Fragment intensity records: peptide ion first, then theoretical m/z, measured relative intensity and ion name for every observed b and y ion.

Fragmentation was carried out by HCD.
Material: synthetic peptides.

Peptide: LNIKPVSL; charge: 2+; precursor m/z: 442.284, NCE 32
132.102:56 y1
219.134:62 y2
228.134:100 b2
318.202:3 y3
341.218:14 b3
415.255:93 y4
469.313:3 b4
543.350:50 y5
566.366:7 b5
656.434:21 y6
665.434:10 b6
752.466:7 b7
770.477:19 y7

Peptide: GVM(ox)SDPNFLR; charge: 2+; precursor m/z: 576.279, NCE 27
157.097:16 b2
175.119:8 y1
288.203:7 y2
304.133:27 b3
323.687:4 y5 2+
391.165:3 b4
435.271:3 y3
498.234:55 y8 2+
506.192:9 b5
547.769:2 y9 2+
549.314:2 y4
646.367:100 y5
761.394:18 y6
848.426:50 y7
977.440:2 b9
995.461:21 y8

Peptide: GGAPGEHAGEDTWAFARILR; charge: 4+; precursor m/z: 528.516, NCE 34
115.050:8 b2
175.119:11 y1
186.087:10 b3
283.140:1 b4
388.250:4 y6 2+
401.287:2 y3
423.769:15 y7 2+
516.809:19 y8 2+
548.286:29 y14 3+
567.333:33 y9 2+
591.301:3 y15 3+
610.308:32 y16 3+
624.846:20 y10 2+
642.659:100 y17 3+
666.338:6 y18 3+
689.367:10 y11 2+
717.878:62 y12 2+
753.397:57 y13 2+
821.926:14 y14 2+
886.447:4 y15 2+
914.958:7 y16 2+

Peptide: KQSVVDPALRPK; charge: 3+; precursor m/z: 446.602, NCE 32
147.113:2 y1
244.166:7 y2
257.161:8 b2
329.182:2 b6 2+
341.224:100 y6 2+
344.193:6 b3
377.708:2 b7 2+
398.737:6 y7 2+
400.267:12 y3
443.261:43 b4
513.351:71 y4
541.322:1 y10 2+
542.330:14 b5
547.819:1 b10 2+
584.388:76 y5
596.346:3 b11 2+
605.351:1 y11 2+
657.357:59 b6
681.441:95 y6
796.468:11 y7
825.446:2 b8
895.536:4 y8

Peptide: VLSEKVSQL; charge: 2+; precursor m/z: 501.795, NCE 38
132.102:40 y1
213.160:95 b2
260.160:12 y2
300.192:10 b3
347.193:18 y3
429.234:10 b4
446.261:8 y4
557.329:73 b5
574.356:50 y5
656.398:10 b6
703.398:18 y6
743.430:5 b7
790.430:100 y7
871.488:2 b8
903.515:18 y8

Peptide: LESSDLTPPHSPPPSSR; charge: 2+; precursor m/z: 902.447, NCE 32
175.119:5 y1
243.134:11 b2
262.151:1 y2
330.166:5 b3
417.198:2 b4
432.720:11 y8 2+
446.236:4 y4
481.246:8 y9 2+
529.773:100 y10 2+
532.225:10 b5
543.289:10 y5
580.296:7 y11 2+
636.838:2 y12 2+
640.341:76 y6
645.309:3 b6
694.352:2 y13 2+
727.373:24 y7
728.359:9 b14 2+
737.868:2 y14 2+
746.357:6 b7
781.384:6 y15 2+
843.409:2 b8
845.905:2 y16 2+
864.432:7 y8
961.485:17 y9
1058.538:100 y10
1077.521:5 b10
1159.585:15 y11
1164.553:12 b11
1261.606:1 b12
1272.670:4 y12
1387.696:3 y13
1561.760:2 y15

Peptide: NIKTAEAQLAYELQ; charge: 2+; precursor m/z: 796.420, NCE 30
147.076:100 y1
228.134:6 b2
260.160:59 y2
389.203:4 y3
428.730:11 b8 2+
485.272:28 b9 2+
520.790:17 b10 2+
528.314:3 b5
552.266:6 y4
623.304:4 y5
657.357:4 b6
666.843:6 b12 2+
728.394:5 b7
856.452:20 b8
969.536:12 b9
1040.573:23 b10
1203.637:10 b11
1332.679:22 b12
1445.763:11 b13